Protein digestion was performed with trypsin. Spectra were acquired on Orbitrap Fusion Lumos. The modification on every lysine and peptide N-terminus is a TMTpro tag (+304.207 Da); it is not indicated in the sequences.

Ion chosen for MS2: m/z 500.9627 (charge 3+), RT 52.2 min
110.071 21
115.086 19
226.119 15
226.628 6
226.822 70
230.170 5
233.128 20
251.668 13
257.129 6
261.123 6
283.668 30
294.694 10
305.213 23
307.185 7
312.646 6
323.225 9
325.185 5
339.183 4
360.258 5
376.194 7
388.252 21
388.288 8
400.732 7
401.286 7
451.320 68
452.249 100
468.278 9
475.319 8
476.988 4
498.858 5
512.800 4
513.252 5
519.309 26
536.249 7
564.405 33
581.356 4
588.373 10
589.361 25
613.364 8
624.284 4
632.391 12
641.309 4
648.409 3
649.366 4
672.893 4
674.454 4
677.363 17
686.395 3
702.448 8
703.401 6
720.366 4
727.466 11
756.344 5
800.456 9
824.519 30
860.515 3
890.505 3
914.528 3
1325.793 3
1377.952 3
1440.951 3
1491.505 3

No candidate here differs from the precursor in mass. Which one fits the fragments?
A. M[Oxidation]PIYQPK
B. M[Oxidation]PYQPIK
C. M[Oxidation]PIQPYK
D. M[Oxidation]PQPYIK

Final answer: D, M[Oxidation]PQPYIK. Matching the b and y ions to the spectrum gives 2 for A, 3 for B, 2 for C and 6 for D.

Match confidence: 0.99
Annotated peaks: 451.320 = y1 | 564.405 = y2 | 727.466 = y3 | 824.519 = y4 | 452.249 = b1 | 677.363 = b3 | 468.278 = y5-NH3++ | 613.364 = b3-CH4SO | 649.366 = a3 | 305.213 = cleaved tag